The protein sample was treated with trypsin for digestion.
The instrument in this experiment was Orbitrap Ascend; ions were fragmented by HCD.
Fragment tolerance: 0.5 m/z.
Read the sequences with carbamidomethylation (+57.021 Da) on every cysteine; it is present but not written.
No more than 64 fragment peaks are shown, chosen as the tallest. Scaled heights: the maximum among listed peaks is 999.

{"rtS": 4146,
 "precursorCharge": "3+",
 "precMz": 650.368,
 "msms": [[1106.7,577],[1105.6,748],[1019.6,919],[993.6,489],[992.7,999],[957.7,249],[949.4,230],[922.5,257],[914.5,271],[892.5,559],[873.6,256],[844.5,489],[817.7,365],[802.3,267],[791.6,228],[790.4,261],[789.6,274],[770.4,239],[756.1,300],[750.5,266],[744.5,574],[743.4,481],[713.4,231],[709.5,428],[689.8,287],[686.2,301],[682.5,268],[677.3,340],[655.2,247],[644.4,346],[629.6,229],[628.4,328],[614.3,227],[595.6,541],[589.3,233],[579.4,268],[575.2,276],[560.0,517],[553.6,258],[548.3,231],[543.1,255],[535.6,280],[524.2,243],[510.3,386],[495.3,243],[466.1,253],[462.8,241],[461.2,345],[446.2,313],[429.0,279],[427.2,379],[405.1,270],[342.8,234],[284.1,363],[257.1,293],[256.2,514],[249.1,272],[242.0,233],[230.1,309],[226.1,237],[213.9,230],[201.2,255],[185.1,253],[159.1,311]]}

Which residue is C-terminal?
Lysine, symbol K.

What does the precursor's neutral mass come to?
With 1.00728 as the proton mass, (m/z − 1.00728) × 3 = 1948.082 Da.

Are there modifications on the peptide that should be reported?
Yes, the peptide bears a heavy SILAC label on K17.

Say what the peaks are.
y2: 284.1
y6: 709.5
y8: 922.5
y9: 1019.6
y9^2: 510.3
y13^2: 744.5
b5: 575.2
b8^2: 466.1
b12^2: 677.3
y5-17: 579.4
a2: 249.1
b3 or y7^2: 405.1

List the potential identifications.
LYQGINQLPNVIQALEK(+8.01) (0.99)

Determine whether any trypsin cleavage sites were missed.
None present.

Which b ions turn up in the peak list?
b5, b8 and b12.

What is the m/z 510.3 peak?
Assignment for m/z 510.3: y9^2, i.e. the last 9 residues (PNVIQALEK), charge 2+.